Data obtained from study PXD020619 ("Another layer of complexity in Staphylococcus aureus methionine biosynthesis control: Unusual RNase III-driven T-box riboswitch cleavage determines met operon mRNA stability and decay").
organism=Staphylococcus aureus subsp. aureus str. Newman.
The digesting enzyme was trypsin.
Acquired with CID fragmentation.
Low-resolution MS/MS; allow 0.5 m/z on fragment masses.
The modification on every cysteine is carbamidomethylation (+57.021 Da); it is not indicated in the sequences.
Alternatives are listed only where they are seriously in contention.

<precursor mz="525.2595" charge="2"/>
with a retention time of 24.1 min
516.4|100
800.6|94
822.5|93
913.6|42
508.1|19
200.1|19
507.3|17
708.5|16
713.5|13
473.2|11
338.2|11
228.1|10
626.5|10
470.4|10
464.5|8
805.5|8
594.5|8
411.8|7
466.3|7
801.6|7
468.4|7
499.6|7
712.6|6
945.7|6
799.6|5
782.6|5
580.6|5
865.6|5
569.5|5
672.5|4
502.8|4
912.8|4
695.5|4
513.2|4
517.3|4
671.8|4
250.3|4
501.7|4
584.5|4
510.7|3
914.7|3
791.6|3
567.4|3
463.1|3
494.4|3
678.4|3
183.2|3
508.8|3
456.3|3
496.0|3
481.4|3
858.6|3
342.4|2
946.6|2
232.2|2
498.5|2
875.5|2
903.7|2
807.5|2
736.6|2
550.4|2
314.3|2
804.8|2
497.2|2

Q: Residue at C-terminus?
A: Arginine (R).

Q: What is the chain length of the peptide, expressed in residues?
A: Residue count: 8.

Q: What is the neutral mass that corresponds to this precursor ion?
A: The expression (m/z − 1.00728) × 2 evaluates to 1048.504 Da.

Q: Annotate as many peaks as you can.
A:
338.2	y2
466.3	y3
594.5	y4
708.5	y5
822.5	y6
411.8	y6^2
468.4	y7^2
228.1	b2
342.4	b3
456.3	b4
584.5	b5
712.6	b6
875.5	b7
805.5	y6-17
567.4	b5-17
695.5	b6-17
200.1	a2
314.3	a3
516.4	precursor-18^2

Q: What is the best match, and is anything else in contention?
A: NINNQQYR (prob. 0.99)